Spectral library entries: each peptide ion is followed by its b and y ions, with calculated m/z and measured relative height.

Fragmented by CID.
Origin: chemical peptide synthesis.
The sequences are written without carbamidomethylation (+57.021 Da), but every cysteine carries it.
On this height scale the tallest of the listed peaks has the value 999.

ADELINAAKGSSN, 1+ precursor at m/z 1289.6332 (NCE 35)
* 364.146=2 y_4
* 429.198=66 b_4
* 492.241=484 y_5
* 542.282=71 b_5
* 563.278=393 y_6
* 634.315=275 y_7
* 656.325=107 b_6
* 727.362=419 b_7
* 748.358=548 y_8
* 798.399=695 b_8
* 861.442=168 y_9
* 926.494=134 b_9
* 974.527=240 y_10
* 983.516=676 b_10
* 1070.548=774 b_11
* 1103.569=999 y_11
* 1157.580=446 b_12
* 1218.596=29 y_12

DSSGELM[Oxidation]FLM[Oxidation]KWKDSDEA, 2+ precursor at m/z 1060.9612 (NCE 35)
* 334.124=6 y_3
* 421.157=14 y_4
* 476.162=49 b_5
* 536.183=36 y_5
* 563.248=14 y_9 2+
* 589.246=60 b_6
* 636.286=31 b_11 2+
* 664.278=279 y_6
* 693.324=9 y_11 2+
* 729.326=31 b_12 2+
* 736.282=95 b_7
* 766.842=44 y_12 2+
* 793.373=80 b_13 2+
* 823.384=110 y_13 2+
* 850.358=657 y_7
* 850.887=657 b_14 2+
* 883.350=80 b_8
* 887.905=92 y_14 2+
* 894.403=216 b_15 2+
* 916.416=158 y_15 2+
* 951.916=999 b_16 2+
* 959.932=205 y_16 2+
* 978.453=326 y_8
* 996.434=717 b_9
* 1003.448=905 y_17 2+
* 1016.437=512 b_17 2+
* 1125.488=260 y_9
* 1143.470=136 b_10
* 1238.572=125 y_10
* 1271.565=62 b_11
* 1385.641=158 y_11
* 1457.644=341 b_12
* 1532.676=80 y_12
* 1585.739=82 b_13
* 1645.760=19 y_13
* 1700.766=23 b_14
* 1774.803=3 y_14
* 1787.798=2 b_15
* 1831.824=2 y_15
* 1902.825=1 b_16

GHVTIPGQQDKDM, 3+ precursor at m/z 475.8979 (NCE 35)
* 150.058=58 y_1
* 195.088=22 b_2
* 197.094=8 y_3 2+
* 198.106=5 b_4 2+
* 265.085=55 y_2
* 294.156=45 b_3
* 303.174=79 b_6 2+
* 318.637=104 y_5 2+
* 331.685=38 b_7 2+
* 382.666=144 y_6 2+
* 393.180=66 y_3
* 395.714=471 b_8 2+
* 411.177=108 y_7 2+
* 459.703=999 y_8 2+
* 459.743=999 b_9 2+
* 508.207=957 y_4
* 508.288=957 b_5
* 516.245=23 y_9 2+
* 517.257=36 b_10 2+
* 566.769=20 y_10 2+
* 581.304=122 b_11 2+
* 605.341=11 b_6
* 616.303=21 y_11 2+
* 636.266=582 y_5
* 638.818=940 b_12 2+
* 662.362=119 b_7
* 764.324=28 y_6
* 790.421=67 b_8
* 821.346=52 y_7
* 918.399=21 y_8
* 918.479=21 b_9
* 1033.506=5 b_10

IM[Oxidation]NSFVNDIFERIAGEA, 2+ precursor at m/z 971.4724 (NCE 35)
* 347.156=28 y_4
* 375.170=40 b_3
* 460.240=32 y_5
* 462.202=45 b_4
* 503.272=4 y_9 2+
* 609.270=34 b_5
* 616.341=247 y_6
* 667.341=20 y_12 2+
* 708.339=55 b_6
* 740.875=23 y_13 2+
* 741.856=309 b_12 2+
* 745.384=213 y_7
* 784.391=233 y_14 2+
* 798.398=194 b_13 2+
* 822.381=84 b_7
* 833.917=746 b_14 2+
* 841.413=116 y_15 2+
* 862.427=219 b_15 2+
* 892.452=539 y_8
* 914.930=63 y_16 2+
* 926.949=999 b_16 2+
* 937.408=131 b_8
* 1005.536=202 y_9
* 1050.492=102 b_9
* 1120.563=157 y_10
* 1197.561=52 b_10
* 1234.606=474 y_11
* 1326.604=66 b_11
* 1333.675=261 y_12
* 1480.743=123 y_13
* 1482.705=114 b_12
* 1567.775=50 y_14
* 1595.789=86 b_13
* 1666.826=23 b_14
* 1681.818=147 y_15
* 1723.847=7 b_15
* 1828.853=1 y_16
* 1852.890=1 b_16

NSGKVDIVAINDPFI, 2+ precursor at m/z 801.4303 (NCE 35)
* 259.104=8 b_3
* 279.170=46 y_2
* 376.223=557 y_3
* 387.199=33 b_4
* 407.227=1 b_8 2+
* 486.267=94 b_5
* 491.250=169 y_4
* 499.287=8 b_10 2+
* 556.309=32 b_11 2+
* 601.294=92 b_6
* 605.293=522 y_5
* 613.822=94 b_12 2+
* 662.349=64 b_13 2+
* 672.382=32 y_12 2+
* 700.893=121 y_13 2+
* 714.378=448 b_7
* 718.377=437 y_6
* 735.883=369 b_14 2+
* 744.409=104 y_14 2+
* 789.414=741 y_7
* 813.446=573 b_8
* 884.484=492 b_9
* 888.483=386 y_8
* 997.568=999 b_10
* 1001.567=75 y_9
* 1111.611=245 b_11
* 1116.594=60 y_10
* 1215.662=37 y_11
* 1226.638=706 b_12
* 1323.690=8 b_13
* 1343.757=4 y_12
* 1400.778=14 y_13
* 1470.759=10 b_14

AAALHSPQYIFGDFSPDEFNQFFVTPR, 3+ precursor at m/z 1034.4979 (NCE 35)
* 373.219=811 y_3
* 472.288=194 y_4
* 526.780=81 b_10 2+
* 551.294=28 b_6
* 600.314=134 b_11 2+
* 619.356=686 y_5
* 648.346=34 b_7
* 686.338=178 b_13 2+
* 748.862=910 y_12 2+
* 759.872=236 b_14 2+
* 766.425=380 y_6
* 776.405=156 b_8
* 792.378=381 y_13 2+
* 803.388=784 b_15 2+
* 865.912=395 y_14 2+
* 894.483=153 y_7
* 909.428=61 b_17 2+
* 939.468=89 b_9
* 951.936=269 y_16 2+
* 973.950=340 b_18 2+
* 1008.526=492 y_8
* 1025.471=355 y_17 2+
* 1047.484=46 b_19 2+
* 1052.552=340 b_10
* 1104.505=135 b_20 2+
* 1155.595=205 y_9
* 1168.535=264 b_21 2+
* 1199.621=246 b_11
* 1256.642=37 b_12
* 1284.637=83 y_10
* 1371.669=132 b_13
* 1388.146=43 y_23 2+
* 1399.664=86 y_11
* 1496.717=999 y_12
* 1518.738=276 b_14
* 1583.749=245 y_13
* 1605.770=557 b_15
* 1730.817=24 y_14
* 1817.849=16 b_17
* 1902.866=41 y_16
* 1946.892=10 b_18

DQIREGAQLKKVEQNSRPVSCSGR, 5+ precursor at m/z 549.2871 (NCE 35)
* 160.090=1 y_3 2+
* 175.119=65 y_1
* 232.140=39 y_2
* 240.105=48 y_4 2+
* 244.093=335 b_2
* 257.143=42 b_4 2+
* 283.621=31 y_5 2+
* 319.172=192 y_3
* 321.664=18 b_5 2+
* 333.155=57 y_6 2+
* 350.175=24 b_6 2+
* 357.177=44 b_3
* 380.544=19 b_10 3+
* 381.682=67 y_7 2+
* 385.693=64 b_7 2+
* 416.535=42 y_11 3+
* 423.242=23 b_11 3+
* 449.723=82 b_8 2+
* 456.265=122 b_12 3+
* 459.549=83 y_12 3+
* 459.732=83 y_8 2+
* 479.203=237 y_4
* 492.572=170 y_13 3+
* 499.279=111 b_13 3+
* 503.248=645 y_9 2+
* 506.265=100 b_9 2+
* 513.278=144 b_4
* 535.271=791 y_14 3+
* 560.270=828 y_10 2+
* 566.235=361 y_5
* 570.312=105 b_10 2+
* 577.969=999 y_15 3+
* 608.990=24 b_16 3+
* 624.299=807 y_11 2+
* 634.359=72 b_11 2+
* 642.321=286 b_5
* 658.350=445 y_17 3+
* 661.024=210 b_17 3+
* 665.304=83 y_6
* 682.029=235 y_18 3+
* 683.894=108 b_12 2+
* 688.820=424 y_12 2+
* 693.375=65 b_18 3+
* 699.342=171 b_6
* 701.036=196 y_19 3+
* 726.398=96 b_19 3+
* 738.355=745 y_13 2+
* 748.415=148 b_13 2+
* 755.408=157 b_20 3+
* 762.356=175 y_7
* 770.379=358 b_7
* 796.084=13 y_21 3+
* 802.402=669 y_14 2+
* 808.752=46 b_21 3+
* 812.444=42 b_14 2+
* 833.778=19 y_22 3+
* 837.763=20 b_22 3+
* 866.450=94 y_15 2+
* 869.466=8 b_15 2+
* 876.465=2 y_23 3+
* 898.438=170 b_8
* 912.982=6 b_16 2+
* 918.457=9 y_8
* 922.992=30 y_16 2+
* 991.032=3 b_17 2+
* 1005.489=2 y_9
* 1011.522=47 b_9
* 1039.559=5 b_18 2+
* 1089.093=1 b_19 2+
* 1139.617=14 b_10
* 1267.712=1 b_11

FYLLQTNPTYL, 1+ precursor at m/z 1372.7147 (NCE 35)
* 396.213=2 y_3
* 424.223=34 b_3
* 493.266=107 y_4
* 537.307=24 b_4
* 607.309=80 y_5
* 665.366=57 b_5
* 708.356=51 y_6
* 766.413=56 b_6
* 836.415=91 y_7
* 880.456=326 b_7
* 949.499=94 y_8
* 977.509=48 b_8
* 1062.583=59 y_9
* 1078.557=122 b_9
* 1225.646=9 y_10
* 1241.620=999 b_10

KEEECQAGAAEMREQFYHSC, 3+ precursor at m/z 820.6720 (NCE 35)
* 258.145=13 b_2
* 266.081=74 y_2
* 357.139=2 y_5 2+
* 387.187=26 b_3
* 402.663=7 b_6 2+
* 403.139=111 y_3
* 421.169=7 y_6 2+
* 438.182=7 b_7 2+
* 466.693=7 b_8 2+
* 502.211=11 b_9 2+
* 516.230=30 b_4
* 537.730=10 b_10 2+
* 563.740=10 y_8 2+
* 566.203=61 y_4
* 602.251=11 b_11 2+
* 629.261=215 y_9 2+
* 667.771=6 b_12 2+
* 676.261=31 b_5
* 713.271=66 y_5
* 729.300=73 y_11 2+
* 745.822=52 b_13 2+
* 793.330=148 y_13 2+
* 804.319=51 b_6
* 810.343=38 b_14 2+
* 828.848=26 y_14 2+
* 841.330=18 y_6
* 874.372=152 b_15 2+
* 875.356=117 b_7
* 892.878=42 y_15 2+
* 932.378=25 b_8
* 947.907=347 b_16 2+
* 970.372=36 y_7
* 972.893=229 y_16 2+
* 1003.415=51 b_9
* 1029.438=999 b_17 2+
* 1037.414=139 y_17 2+
* 1074.452=35 b_10
* 1097.968=663 b_18 2+
* 1101.936=311 y_18 2+
* 1126.474=26 y_8
* 1141.484=74 b_19 2+
* 1166.457=484 y_19 2+
* 1203.495=124 b_11
* 1257.514=24 y_9
* 1334.535=5 b_12
* 1386.557=10 y_10
* 1457.594=11 y_11
* 1490.636=7 b_13
* 1528.631=2 y_12
* 1585.652=11 y_13
* 1619.679=6 b_14
* 1656.689=5 y_14
* 1747.737=1 b_15
* 1784.748=3 y_15
* 1894.806=1 b_16

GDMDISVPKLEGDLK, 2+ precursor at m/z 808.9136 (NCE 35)
* 260.197=84 y_2
* 304.096=12 b_3
* 375.224=18 y_3
* 419.123=67 b_4
* 432.245=57 y_4
* 450.263=29 y_8 2+
* 472.231=14 b_9 2+
* 499.798=10 y_9 2+
* 532.207=82 b_5
* 543.314=43 y_10 2+
* 561.288=47 y_5
* 593.295=27 b_11 2+
* 599.856=187 y_11 2+
* 619.239=52 b_6
* 657.369=54 y_12 2+
* 674.372=60 y_6
* 679.319=35 b_13 2+
* 718.308=92 b_7
* 722.889=419 y_13 2+
* 780.403=268 y_14 2+
* 802.467=8 y_7
* 815.360=3 b_8
* 899.520=999 y_8
* 943.455=3 b_9
* 998.588=155 y_9
* 1056.539=23 b_10
* 1085.620=431 y_10
* 1185.582=70 b_11
* 1198.704=63 y_11
* 1242.604=11 b_12
* 1313.731=17 y_12
* 1357.630=276 b_13
* 1444.772=5 y_13
* 1470.714=56 b_14

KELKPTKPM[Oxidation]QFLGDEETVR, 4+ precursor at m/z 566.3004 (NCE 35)
* 167.113=5 b_4 3+
* 175.119=116 y_1
* 186.118=6 b_3 2+
* 188.121=6 y_3 2+
* 199.464=16 b_5 3+
* 233.146=24 b_6 3+
* 250.166=8 b_4 2+
* 252.642=24 y_4 2+
* 258.145=20 b_2
* 274.187=137 y_2
* 275.845=36 b_7 3+
* 298.692=12 b_5 2+
* 308.196=54 b_8 3+
* 317.164=56 y_5 2+
* 349.216=17 b_6 2+
* 357.207=32 b_9 3+
* 371.229=59 b_3
* 375.235=812 y_3
* 399.894=24 b_10 3+
* 403.188=96 y_7 2+
* 413.263=78 b_7 2+
* 459.730=260 y_8 2+
* 486.611=475 b_12 3+
* 499.324=97 b_4
* 504.278=837 y_4
* 505.618=364 b_13 3+
* 522.592=120 y_13 3+
* 535.307=131 b_9 2+
* 543.961=424 b_14 3+
* 556.275=38 y_14 3+
* 586.975=732 b_15 3+
* 588.626=103 y_15 3+
* 597.293=84 y_10 2+
* 599.337=121 b_10 2+
* 629.989=845 b_16 3+
* 631.324=71 y_16 3+
* 633.320=420 y_5
* 663.671=304 b_17 3+
* 672.871=325 b_11 2+
* 696.694=53 b_18 3+
* 697.424=142 b_6
* 719.338=48 y_12 2+
* 729.413=792 b_12 2+
* 748.347=241 y_6
* 757.924=559 b_13 2+
* 783.385=111 y_13 2+
* 805.369=999 y_7
* 815.437=736 b_14 2+
* 825.519=23 b_7
* 879.958=436 b_15 2+
* 882.435=36 y_15 2+
* 918.453=145 y_8
* 944.480=57 b_16 2+
* 946.483=5 y_16 2+
* 995.004=7 b_17 2+
* 1044.538=1 b_18 2+
* 1065.521=6 y_9
* 1067.546=5 y_18 2+
* 1069.607=5 b_9
* 1193.580=2 y_10
* 1197.666=4 b_10
* 1437.668=1 y_12
* 1629.867=1 b_14